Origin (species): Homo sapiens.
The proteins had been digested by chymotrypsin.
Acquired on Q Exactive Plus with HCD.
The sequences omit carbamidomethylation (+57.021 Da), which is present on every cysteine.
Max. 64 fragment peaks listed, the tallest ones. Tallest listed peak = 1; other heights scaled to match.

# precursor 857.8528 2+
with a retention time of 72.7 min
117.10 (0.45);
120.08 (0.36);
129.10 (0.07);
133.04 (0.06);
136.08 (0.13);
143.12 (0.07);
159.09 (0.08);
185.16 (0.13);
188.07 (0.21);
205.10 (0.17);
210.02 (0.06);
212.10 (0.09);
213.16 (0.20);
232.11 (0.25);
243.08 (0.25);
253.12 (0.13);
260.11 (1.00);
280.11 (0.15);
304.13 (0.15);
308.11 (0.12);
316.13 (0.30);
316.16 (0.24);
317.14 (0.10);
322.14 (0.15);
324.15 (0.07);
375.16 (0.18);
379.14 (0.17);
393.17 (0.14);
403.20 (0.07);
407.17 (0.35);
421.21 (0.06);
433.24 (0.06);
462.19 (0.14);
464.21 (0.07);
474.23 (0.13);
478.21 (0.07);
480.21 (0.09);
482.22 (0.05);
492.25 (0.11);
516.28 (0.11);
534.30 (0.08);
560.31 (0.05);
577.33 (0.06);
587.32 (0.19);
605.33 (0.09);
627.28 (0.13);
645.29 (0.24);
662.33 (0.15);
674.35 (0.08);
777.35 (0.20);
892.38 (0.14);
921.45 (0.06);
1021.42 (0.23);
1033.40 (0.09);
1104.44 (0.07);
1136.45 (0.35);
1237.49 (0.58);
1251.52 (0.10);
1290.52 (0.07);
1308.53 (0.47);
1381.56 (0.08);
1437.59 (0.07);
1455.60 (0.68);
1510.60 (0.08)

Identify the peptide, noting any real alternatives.
VCFATDEDDRTAEW, 99%

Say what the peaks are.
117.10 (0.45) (?);
120.08 (0.36) (Imm-F);
129.10 (0.07) (?);
133.04 (0.06) (Imm-C(cam));
136.08 (0.13) (?);
143.12 (0.07) (?);
159.09 (0.08) (Imm-W);
185.16 (0.13) (?);
188.07 (0.21) (?);
205.10 (0.17) (y1);
210.02 (0.06) (?);
212.10 (0.09) (?);
213.16 (0.20) (?);
232.11 (0.25) (a2);
243.08 (0.25) (?);
253.12 (0.13) (?);
260.11 (1.00) (b2);
280.11 (0.15) (int. CF-CO);
304.13 (0.15) (?);
308.11 (0.12) (int. CF);
316.13 (0.30) (y2-H2O);
316.16 (0.24) (?);
317.14 (0.10) (?);
322.14 (0.15) (?);
324.15 (0.07) (?);
375.16 (0.18) (?);
379.14 (0.17) (int. CFA);
393.17 (0.14) (?);
403.20 (0.07) (?);
407.17 (0.35) (b3);
421.21 (0.06) (?);
433.24 (0.06) (?);
462.19 (0.14) (?);
464.21 (0.07) (?);
474.23 (0.13) (?);
478.21 (0.07) (b4);
480.21 (0.09) (?);
482.22 (0.05) (?);
492.25 (0.11) (?);
516.28 (0.11) (?);
534.30 (0.08) (?);
560.31 (0.05) (?);
577.33 (0.06) (?);
587.32 (0.19) (?);
605.33 (0.09) (?);
627.28 (0.13) (?);
645.29 (0.24) (?);
662.33 (0.15) (y5);
674.35 (0.08) (?);
777.35 (0.20) (y6);
892.38 (0.14) (y7);
921.45 (0.06) (?);
1021.42 (0.23) (y8);
1033.40 (0.09) (?);
1104.44 (0.07) (?);
1136.45 (0.35) (y9);
1237.49 (0.58) (y10);
1251.52 (0.10) (?);
1290.52 (0.07) (y11-H2O);
1308.53 (0.47) (y11);
1381.56 (0.08) (b12);
1437.59 (0.07) (y12-H2O);
1455.60 (0.68) (y12);
1510.60 (0.08) (b13)

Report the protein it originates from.
E3 ubiquitin-protein ligase MARCHF5 (MARCHF5, Q9NX47), residues 16 to 29.

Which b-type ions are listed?
b2, b3, b4, b12 and b13.

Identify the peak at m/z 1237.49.
At m/z 1237.49 the ion is y10, which denotes the last 10 residues (TDEDDRTAEW), charge 1+.